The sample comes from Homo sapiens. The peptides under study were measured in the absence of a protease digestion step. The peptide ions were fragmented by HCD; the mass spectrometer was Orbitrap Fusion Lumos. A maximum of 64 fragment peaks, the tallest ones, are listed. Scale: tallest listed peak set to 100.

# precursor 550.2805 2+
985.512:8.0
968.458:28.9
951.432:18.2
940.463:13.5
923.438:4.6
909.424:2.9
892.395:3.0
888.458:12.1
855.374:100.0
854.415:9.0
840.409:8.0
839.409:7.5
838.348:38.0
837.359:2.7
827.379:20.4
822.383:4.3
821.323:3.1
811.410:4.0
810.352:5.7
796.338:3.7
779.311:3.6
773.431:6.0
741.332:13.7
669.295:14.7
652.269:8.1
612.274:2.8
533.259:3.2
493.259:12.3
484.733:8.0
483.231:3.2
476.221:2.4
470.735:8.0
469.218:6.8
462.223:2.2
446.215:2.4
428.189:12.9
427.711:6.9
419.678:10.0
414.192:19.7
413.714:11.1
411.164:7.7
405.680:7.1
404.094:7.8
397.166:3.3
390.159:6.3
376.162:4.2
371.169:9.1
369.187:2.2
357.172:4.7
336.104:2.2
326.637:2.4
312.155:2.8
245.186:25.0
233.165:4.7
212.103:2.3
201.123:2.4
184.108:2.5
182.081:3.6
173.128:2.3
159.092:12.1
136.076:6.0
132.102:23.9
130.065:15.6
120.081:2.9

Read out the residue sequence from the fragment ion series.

Precursor neutral mass is 1098.546 Da (m/z 550.2805, charge state 2+).

y ladder from the C-terminus, baseline water + proton = 19.018:
y1 132.102: +113.084 = L/I
y2 245.186: +113.084 = L/I
y ion 773.431: +528.245 = residues left unassigned
y ion 888.458: +115.027 = D
y ion 985.512: +97.054 = P
What remains between the final y ion and the whole peptide (MH+)? 114.04 = N

We read the b series from the N-terminus, starting from a proton (1.007):
b2 212.103: +211.096 = a gap that could be N + P
b4 483.231: +271.128 = a gap that could be D + R
b5 612.274: +129.043 = E
b6 669.295: +57.021 = G
b7 855.374: +186.079 = W
b8 968.458: +113.084 = L/I
Last b ion to whole peptide (MH+, less water): 113.09 = L/I

The complement of y 773.431 lies 156.10 from b 483.231: R

Peptide: NPDREGWLL | calculated mass: 1098.546 Da. The masses do not tell L from I, so that choice is not read from the ladders.

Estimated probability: 99%
Interpreted peaks: 132.102: y1 | 159.092: Imm-W | 184.108: a2 | 212.103: b2 | 245.186: y2 | 326.637: b6-NH3 2+ | 369.187: int PDR | 419.678: b7-NH3 2+ | 428.189: b7 2+ | 476.221: b8-NH3 2+ | 483.231: b4 | 484.733: b8 2+ | 493.259: y8 2+ | 612.274: b5 | 652.269: b6-NH3 | 669.295: b6 | 741.332: int PDREGW | 773.431: y6 | 827.379: a7 | 837.359: b7-H2O | 838.348: b7-NH3 | 855.374: b7 | 888.458: y7 | 940.463: a8 | 951.432: b8-NH3 | 968.458: b8 | 985.512: y8